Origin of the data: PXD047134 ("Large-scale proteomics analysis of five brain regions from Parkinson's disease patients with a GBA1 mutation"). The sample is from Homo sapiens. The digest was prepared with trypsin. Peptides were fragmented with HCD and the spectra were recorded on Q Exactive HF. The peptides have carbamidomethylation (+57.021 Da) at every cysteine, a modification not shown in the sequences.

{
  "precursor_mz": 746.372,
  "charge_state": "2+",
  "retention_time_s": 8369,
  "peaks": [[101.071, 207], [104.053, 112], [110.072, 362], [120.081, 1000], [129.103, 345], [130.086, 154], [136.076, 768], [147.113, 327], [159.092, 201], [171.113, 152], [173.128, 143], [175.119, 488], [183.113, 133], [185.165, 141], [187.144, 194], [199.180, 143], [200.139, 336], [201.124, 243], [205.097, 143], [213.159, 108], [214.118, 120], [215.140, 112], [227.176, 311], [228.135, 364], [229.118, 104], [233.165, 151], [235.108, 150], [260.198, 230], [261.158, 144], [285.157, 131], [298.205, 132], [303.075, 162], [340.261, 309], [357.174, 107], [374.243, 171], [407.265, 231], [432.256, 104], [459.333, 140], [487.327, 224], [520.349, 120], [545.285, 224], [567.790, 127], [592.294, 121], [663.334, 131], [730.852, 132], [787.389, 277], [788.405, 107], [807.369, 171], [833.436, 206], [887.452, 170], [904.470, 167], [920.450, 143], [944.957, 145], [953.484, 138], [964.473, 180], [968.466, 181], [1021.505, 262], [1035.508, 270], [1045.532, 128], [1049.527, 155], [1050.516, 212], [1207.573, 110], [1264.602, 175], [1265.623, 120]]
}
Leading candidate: NLGWTLMEDGSIR, 0.99
PTMs: none; Calculated mass: 1490.7188 Da; Explained intensity: 20%; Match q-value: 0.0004; Protein match: Protein turtle homolog B (IGSF9B, Q9UPX0); Residues: 371-383; Protein's organism: Homo sapiens
Fragment ions:
104.05 imm M
159.09 imm W
175.12 y1
200.14 a2
228.14 b2
285.16 b3
432.26 y4
807.37 y7
920.45 y8
1021.51 y9
1207.57 y10
1264.60 y11